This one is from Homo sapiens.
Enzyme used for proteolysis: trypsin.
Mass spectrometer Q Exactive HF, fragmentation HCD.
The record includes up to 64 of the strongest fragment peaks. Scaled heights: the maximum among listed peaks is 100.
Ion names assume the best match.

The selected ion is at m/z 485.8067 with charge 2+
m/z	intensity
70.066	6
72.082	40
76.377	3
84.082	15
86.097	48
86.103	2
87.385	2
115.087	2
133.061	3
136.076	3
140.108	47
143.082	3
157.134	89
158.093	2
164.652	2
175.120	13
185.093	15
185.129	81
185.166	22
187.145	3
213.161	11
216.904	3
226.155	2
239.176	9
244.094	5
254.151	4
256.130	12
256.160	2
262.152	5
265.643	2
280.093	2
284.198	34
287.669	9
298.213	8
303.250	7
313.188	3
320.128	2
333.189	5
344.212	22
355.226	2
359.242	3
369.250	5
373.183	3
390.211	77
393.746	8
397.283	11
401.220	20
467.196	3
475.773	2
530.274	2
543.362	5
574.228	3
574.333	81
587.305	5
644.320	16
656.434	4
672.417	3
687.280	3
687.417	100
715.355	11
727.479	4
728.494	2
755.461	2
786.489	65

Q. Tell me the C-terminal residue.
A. Arginine, written R.

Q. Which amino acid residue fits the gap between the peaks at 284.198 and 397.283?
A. Observed 113.085, residue mass 113.084, matched to leucine or isoleucine (L/I).

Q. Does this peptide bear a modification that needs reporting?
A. Affirmative: propionylation on K5.

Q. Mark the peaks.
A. 175.120 (y1 +R) | 262.152 (y2 +S) | 333.189 (y3 +A) | 390.211 (y4 +G) | 574.333 (y5 +K(+56.03)) | 287.669 (y5(2+)) | 687.417 (y6 +L) | 344.212 (y6(2+)) | 786.489 (y7 +V) | 393.746 (y7(2+)) | 185.129 (b2 +AL) | 284.198 (b3 +V) | 397.283 (b4 +L) | 158.093 (y1-NH3) | 373.183 (y4-NH3) | 157.134 (a2) | 185.166 (internal LV-CO) | 213.161 (internal LV) | 298.213 (internal LK(+56.03)) | 313.188 (internal K(+56.03)GA) | 72.082 (imm(V)) | 86.097 (imm(L/I))

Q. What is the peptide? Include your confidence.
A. ALVLK(+56.03)GASR
Certainty: good